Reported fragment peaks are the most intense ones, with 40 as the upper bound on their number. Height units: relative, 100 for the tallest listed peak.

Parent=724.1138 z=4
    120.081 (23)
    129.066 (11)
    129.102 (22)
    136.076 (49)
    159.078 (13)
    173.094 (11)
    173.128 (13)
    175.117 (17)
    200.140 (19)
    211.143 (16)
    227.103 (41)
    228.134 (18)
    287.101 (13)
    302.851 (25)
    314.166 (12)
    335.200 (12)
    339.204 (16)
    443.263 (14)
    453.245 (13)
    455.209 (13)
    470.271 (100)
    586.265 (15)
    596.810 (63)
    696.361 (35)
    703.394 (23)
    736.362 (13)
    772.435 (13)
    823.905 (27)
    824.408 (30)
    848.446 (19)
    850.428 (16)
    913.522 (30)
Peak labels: 175.117 is y1 | 470.271 is y4 | 696.361 is y6 | 596.810 is y10^2+ | 823.905 is y14^2+ | 443.263 is b4 | 848.446 is b7 | 453.245 is y4-NH3 | 200.140 is int NL-CO | 227.103 is int PE | 228.134 is int NL | 455.209 is int DPEL | 136.076 is Y immonium | 824.408 is y14^2+ 13C
Assignment: SKNLYELLGNDPELDPNREPEPPTR [probable]
PTMs: none
Molecular formula: C125H197N35O44
Calculated mass: 2892.4254 Da
Precursor error: +0.3 ppm
Explained intensity: 61%
Cleavages seen: 7 of 24
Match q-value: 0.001
Residues the ladder does not order: S1-L4, Y5-L7, L8-D11, P12-D15, P16-E19, P20-E21, P22-T24

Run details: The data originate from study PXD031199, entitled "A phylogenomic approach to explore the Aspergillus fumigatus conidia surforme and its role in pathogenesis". Sample conditions: material: conidial surface peptides (trypsin shaving); medium: potato dextrose agar. Proteins were cut into peptides with trypsin. The spectra were recorded on Q Exactive HF.